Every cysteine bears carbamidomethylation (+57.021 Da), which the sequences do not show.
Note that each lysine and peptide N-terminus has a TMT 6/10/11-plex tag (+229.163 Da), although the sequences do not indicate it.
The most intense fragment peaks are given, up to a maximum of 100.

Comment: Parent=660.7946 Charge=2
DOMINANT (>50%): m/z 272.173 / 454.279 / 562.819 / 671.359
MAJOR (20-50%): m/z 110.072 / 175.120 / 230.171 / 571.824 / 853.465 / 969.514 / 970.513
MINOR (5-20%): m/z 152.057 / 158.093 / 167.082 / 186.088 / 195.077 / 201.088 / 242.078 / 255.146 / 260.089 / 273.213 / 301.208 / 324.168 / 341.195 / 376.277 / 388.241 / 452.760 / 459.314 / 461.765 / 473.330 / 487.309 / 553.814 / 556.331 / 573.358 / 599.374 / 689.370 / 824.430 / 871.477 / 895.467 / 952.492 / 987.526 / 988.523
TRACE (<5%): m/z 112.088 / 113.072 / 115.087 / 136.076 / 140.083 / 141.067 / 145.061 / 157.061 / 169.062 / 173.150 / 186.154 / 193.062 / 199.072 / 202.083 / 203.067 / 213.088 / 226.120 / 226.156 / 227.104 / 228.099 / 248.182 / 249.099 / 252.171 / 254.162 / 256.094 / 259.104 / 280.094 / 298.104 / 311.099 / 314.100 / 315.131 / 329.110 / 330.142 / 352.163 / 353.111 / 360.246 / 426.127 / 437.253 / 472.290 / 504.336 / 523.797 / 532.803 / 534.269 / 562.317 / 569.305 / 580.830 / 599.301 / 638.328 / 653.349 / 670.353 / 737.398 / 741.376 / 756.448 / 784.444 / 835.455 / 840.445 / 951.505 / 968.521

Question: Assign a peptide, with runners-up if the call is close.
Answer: ASVS(+79.97)DLS(+79.97)PR [99%]

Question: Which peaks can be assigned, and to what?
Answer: y4-H3PO4 at 454.279 | b5-H3PO4 at 671.359 | y2 at 272.173 | tag ion at 230.171 | y1 at 175.120 | b1 at 301.208 | b2 at 388.241 | y2-NH3 at 255.146 | a1 at 273.213 | y1-NH3 at 158.093 | b3 at 487.309 | y3-H3PO4 at 341.195 | b4-H3PO4 at 556.331 | a3 at 459.314 | b6-H3PO4 at 784.444 | immonium R-NH3 at 112.088 | y2-H2O at 254.162 | a2 at 360.246 | y5-H3PO4 at 569.305

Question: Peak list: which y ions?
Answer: y1 and y2.